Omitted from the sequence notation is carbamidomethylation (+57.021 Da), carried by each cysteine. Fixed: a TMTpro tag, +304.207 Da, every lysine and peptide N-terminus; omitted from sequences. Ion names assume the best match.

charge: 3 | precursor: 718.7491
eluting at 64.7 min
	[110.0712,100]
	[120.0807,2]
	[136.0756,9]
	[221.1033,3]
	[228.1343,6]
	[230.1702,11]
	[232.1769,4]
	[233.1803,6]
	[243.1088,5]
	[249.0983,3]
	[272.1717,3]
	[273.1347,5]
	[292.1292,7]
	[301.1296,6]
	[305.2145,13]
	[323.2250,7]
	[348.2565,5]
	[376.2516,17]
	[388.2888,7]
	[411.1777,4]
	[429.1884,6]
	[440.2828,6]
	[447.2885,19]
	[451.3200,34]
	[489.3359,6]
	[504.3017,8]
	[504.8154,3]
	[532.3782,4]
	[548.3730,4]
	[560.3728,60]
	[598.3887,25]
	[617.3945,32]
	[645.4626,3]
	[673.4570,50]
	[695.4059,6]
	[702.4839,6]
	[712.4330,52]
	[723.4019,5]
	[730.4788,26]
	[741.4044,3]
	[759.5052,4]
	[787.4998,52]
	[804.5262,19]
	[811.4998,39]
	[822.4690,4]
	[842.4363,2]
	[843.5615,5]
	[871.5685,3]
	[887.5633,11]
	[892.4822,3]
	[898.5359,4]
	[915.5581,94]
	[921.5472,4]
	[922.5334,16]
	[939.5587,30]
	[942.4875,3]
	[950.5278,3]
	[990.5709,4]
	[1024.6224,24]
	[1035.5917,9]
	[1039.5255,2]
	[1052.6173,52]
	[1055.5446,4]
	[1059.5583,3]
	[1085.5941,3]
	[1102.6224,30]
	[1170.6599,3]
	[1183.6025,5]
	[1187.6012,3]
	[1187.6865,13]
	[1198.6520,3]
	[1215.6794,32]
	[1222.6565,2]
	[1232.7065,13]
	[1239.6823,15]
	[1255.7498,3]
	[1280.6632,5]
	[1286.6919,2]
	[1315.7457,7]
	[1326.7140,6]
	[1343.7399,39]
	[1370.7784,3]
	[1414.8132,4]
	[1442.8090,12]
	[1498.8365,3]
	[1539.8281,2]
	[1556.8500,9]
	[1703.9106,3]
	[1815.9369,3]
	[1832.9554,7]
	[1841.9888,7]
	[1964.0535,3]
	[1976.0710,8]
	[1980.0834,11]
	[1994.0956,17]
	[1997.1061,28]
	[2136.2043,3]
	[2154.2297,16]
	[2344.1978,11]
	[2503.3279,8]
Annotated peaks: y1 +K 451.3200, y2 +F 598.3887, y3 +N 712.4330, y4 +V 811.4998, y5 +Q 939.5587, y6 +Y 1102.6224, y7 +H 1239.6823, b1 +A 376.2516, b2 +A 447.2885, b3 +L 560.3728, b4 +L 673.4570, b5 +N 787.4998, b6 +Q 915.5581, b7 +H 1052.6173, b8 +Y 1215.6794, b9 +Q 1343.7399, b10 +V 1442.8090, b11 +N 1556.8500, b12 +F 1703.9106, y3-NH3 695.4059, y5-NH3 922.5334, y6-NH3 1085.5941, y7-NH3 1222.6565, b6-NH3 898.5359, b7-NH3 1035.5917, b8-NH3 1198.6520, b9-NH3 1326.7140, b11-NH3 1539.8281, a1 348.2565, a3 532.3782, a4 645.4626, a5 759.5052, a6 887.5633, a7 1024.6224, a8 1187.6865, a9 1315.7457, a10 1414.8132, precursor 2154.2297, LN internal 228.1343, NQ internal 243.1088, HY-CO internal 273.1347, YQ internal 292.1292, HY internal 301.1296, QHY internal 429.1884, imm H 110.0712, imm F 120.0807, imm Y 136.0756, whole tag 305.2145
ID: AALLNQHYQVNFK (0.99)
Molecular formula: C87[13C]14H158N22[15N]4O25
Monoisotopic mass: 2153.2243 Da
Matched intensity: 73%
Bonds covered: 12 of 12
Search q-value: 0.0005
Residues the ladder does not order: none

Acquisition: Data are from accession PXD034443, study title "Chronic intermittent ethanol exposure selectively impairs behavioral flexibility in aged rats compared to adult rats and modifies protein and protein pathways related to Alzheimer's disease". The sample was taken from Rattus norvegicus. Conditions of this sample: material: hippocampus; time: aged (70 weeks old at start); tmt mix: ethanol gavage and water gavage rats; fraction: 5. Protease used: trypsin. What were the spectra measured on? Q Exactive HF.